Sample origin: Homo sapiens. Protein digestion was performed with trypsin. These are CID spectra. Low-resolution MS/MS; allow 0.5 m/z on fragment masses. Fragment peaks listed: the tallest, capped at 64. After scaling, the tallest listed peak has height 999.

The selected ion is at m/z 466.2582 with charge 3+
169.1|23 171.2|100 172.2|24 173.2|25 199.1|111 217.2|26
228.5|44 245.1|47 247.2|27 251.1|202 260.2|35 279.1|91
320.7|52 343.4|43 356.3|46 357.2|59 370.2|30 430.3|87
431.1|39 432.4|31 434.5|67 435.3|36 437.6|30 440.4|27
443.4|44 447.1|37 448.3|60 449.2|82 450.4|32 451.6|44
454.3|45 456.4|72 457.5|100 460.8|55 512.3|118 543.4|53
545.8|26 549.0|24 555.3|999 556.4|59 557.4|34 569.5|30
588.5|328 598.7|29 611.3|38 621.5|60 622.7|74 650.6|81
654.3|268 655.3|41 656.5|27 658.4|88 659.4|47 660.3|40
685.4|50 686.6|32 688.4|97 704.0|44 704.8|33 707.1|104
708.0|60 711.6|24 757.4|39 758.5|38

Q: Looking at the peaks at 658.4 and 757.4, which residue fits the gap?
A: The distance between the peaks is 99.0, which fits the residue mass of valine (V), 99.1.

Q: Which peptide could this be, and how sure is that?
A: PNYHQVDIGLIK
Match confidence: 99%

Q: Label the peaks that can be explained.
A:
260.2: y2
430.3: y4
543.4: y5
658.4: y6
757.4: y7
650.6: y11++
512.3: b4
659.4: y6 M+1